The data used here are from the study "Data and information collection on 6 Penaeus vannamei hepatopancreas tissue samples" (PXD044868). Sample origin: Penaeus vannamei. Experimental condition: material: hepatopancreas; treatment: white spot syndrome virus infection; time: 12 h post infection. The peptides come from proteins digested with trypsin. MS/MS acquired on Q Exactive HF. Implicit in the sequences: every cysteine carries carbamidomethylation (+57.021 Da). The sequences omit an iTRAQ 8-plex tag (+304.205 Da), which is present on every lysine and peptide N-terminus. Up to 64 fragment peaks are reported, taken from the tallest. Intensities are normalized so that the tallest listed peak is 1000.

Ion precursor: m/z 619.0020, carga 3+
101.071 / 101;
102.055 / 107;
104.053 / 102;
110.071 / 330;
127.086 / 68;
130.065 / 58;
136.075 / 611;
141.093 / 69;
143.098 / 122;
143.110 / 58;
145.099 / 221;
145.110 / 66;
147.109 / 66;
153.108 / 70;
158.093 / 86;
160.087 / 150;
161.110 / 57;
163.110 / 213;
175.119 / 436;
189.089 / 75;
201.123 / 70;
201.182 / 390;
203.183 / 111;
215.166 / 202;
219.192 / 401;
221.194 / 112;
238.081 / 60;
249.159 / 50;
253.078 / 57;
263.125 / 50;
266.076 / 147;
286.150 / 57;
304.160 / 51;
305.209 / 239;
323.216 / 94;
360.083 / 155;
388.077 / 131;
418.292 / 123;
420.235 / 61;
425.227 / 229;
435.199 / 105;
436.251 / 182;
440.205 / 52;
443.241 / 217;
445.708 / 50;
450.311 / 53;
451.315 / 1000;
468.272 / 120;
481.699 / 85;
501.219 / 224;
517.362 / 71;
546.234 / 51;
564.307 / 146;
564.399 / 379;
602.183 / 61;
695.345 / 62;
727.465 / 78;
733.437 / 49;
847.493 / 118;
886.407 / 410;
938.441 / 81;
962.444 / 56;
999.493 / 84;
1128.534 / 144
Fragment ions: 102.055: immonium E | 136.075: immonium Y | 305.209: tag ion | 451.315: y1 | 468.272: b1 | 564.399: y2 | 727.465: y3 | 886.407: b5 | 999.493: b6 | 1128.534: b7
Hits:
* YSESDIEYLK (confidence 99%)
Modified residues: only the fixed ones
Calculated monoisotopic mass: 1853.9872 Da
Error: -1.6 ppm
Explained intensity: 33%
Cleavages seen: 6 of 9
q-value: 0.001
Protein: Nicotinate phosphoribosyltransferase (C7M84_002798, A0A423TPX8)
Protein positions: 48-57
Taxon: Penaeus vannamei
Measured neutral mass: 1853.984 Da
Residues the ladder does not order: S2-D5